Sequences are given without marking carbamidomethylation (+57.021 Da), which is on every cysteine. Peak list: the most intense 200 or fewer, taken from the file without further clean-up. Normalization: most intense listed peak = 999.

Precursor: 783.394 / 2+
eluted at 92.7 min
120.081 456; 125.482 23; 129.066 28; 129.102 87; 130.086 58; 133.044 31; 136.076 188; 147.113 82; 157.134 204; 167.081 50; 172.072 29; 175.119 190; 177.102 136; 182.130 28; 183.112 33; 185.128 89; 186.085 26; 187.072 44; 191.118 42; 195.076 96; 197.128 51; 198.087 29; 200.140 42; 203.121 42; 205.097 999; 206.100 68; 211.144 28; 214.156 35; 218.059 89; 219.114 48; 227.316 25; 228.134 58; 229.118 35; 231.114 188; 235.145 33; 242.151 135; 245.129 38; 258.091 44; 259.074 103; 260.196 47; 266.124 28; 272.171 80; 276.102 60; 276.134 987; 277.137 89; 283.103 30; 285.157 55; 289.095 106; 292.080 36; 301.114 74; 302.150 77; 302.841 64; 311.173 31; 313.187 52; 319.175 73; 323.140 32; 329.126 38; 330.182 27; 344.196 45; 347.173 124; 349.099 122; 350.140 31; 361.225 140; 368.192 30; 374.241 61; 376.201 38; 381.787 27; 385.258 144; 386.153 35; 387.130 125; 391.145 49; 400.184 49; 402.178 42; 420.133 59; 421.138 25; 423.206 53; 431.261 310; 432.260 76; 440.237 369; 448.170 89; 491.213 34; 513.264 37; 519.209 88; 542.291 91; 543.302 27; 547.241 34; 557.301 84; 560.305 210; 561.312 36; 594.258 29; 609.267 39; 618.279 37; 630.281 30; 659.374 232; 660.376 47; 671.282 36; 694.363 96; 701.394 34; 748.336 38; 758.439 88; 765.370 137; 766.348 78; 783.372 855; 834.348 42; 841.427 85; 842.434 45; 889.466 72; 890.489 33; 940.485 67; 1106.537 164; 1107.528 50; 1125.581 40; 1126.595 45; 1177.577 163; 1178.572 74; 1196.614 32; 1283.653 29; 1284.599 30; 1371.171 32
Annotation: b2+ at 205.097 | b3+ at 276.134 | immonium F at 120.081 | y4+ at 431.261 | y6+ at 659.374 | y5+ at 560.305 | internal AI-CO at 157.134 | y10+ at 1106.537 | y11+ at 1177.577 | a2+ at 177.102 | internal GAI at 242.151 | internal GCM at 349.099 | internal AGC at 289.095 | y5-H2O+ at 542.291 | internal GCMV at 448.170 | internal GC at 218.059 | b3+ iso1 at 277.137 | internal AI at 185.128 | y7+ at 758.439 | y1-H2O+ at 129.102 | y1+ at 147.113 | y11+ iso1 at 1178.572 | internal EGN at 301.114 | b2+ iso1 at 206.100 | y3+ at 374.241 | internal NI at 228.134 | y1-NH3+ at 130.086 | internal GNI at 285.157 | internal GAIA at 313.187 | internal CMV at 391.145 | internal VEGN at 400.184 | y6+ iso1 at 660.376 | y2+ at 260.196 | internal EG at 187.072 | internal IAGC at 402.178 | internal NI-CO at 200.140 | internal CM at 292.080 | y5+ iso1 at 561.312 | internal VE at 229.118 | immonium C(cam) at 133.044 | internal EGN-H2O at 283.103 | internal GN at 172.072 | internal GA at 129.066
Top hit: FGAIAGCMVVEGNIK, 99%
PTMs: only the fixed ones
Molecular formula: C68H112N18O20S2
Calculated monoisotopic mass: 1564.7742 Da
Bond coverage: 11 of 14
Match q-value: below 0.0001
Species: Proteus mirabilis
Observed mass: 1564.773 Da
Residues the ladder does not order: F1-G2, G6-M8

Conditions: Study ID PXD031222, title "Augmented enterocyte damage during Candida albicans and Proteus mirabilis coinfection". Species listed for the study: Candida albicans and Proteus mirabilis HI4320. Experimental condition: strain: HI4320; medium: KBM cell culture medium; treatment: none (unconditioned medium); time: 5 h. Peptides were generated by digestion with trypsin. Instrument of acquisition: Q Exactive HF.